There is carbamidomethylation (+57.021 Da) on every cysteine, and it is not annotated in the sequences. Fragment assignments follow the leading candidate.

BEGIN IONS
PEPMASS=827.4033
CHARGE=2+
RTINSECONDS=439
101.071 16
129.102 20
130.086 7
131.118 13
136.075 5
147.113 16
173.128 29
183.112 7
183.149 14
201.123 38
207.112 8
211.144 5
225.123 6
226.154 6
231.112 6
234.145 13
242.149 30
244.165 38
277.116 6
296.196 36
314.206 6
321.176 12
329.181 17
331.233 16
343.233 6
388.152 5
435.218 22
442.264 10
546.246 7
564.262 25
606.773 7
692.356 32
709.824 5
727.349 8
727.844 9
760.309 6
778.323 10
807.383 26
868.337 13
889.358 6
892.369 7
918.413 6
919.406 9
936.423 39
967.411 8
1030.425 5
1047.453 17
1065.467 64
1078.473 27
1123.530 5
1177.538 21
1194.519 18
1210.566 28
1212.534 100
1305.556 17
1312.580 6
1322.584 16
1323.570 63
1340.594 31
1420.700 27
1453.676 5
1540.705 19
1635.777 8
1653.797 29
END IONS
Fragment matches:
mz,ion
147.113,y1 +K
234.145,y2 +S
321.176,y3 +S
435.218,y4 +N
564.262,y5 +E
692.356,y6 +K
807.383,y7 +D
936.423,y8 +E
1065.467,y9 +E
1212.534,y10 +F
606.773,y10(2+)
1340.594,y11 +Q
1453.676,y12 +L
727.349,y12(2+)
1540.705,y13 +S
201.123,b2 +LS
314.206,b3 +L
442.264,b4 +Q
129.102,y1-H2O
130.086,y1-NH3
546.246,y5-H2O
918.413,y8-H2O
919.406,y8-NH3
1047.453,y9-H2O
1194.519,y10-H2O
1322.584,y11-H2O
1323.570,y11-NH3
183.112,b2-H2O
296.196,b3-H2O
173.128,a2
1653.797,p
242.149,internal-LQ
277.116,internal-FE
329.181,internal-SLQ
101.071,immonium Q
Rank 1: LSLQFEEDKENSSK [99%]
PTMs: none | Chemical formula: C70H112N18O28 | Calculated monoisotopic mass: 1652.7893 Da | Error: +1.6 ppm | Neutral mass: 1652.792 Da | Order taken from the database: none

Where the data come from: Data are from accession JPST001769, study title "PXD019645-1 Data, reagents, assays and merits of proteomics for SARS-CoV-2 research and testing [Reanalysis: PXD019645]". The digesting enzyme was trypsin. Spectra from Orbitrap Fusion Lumos.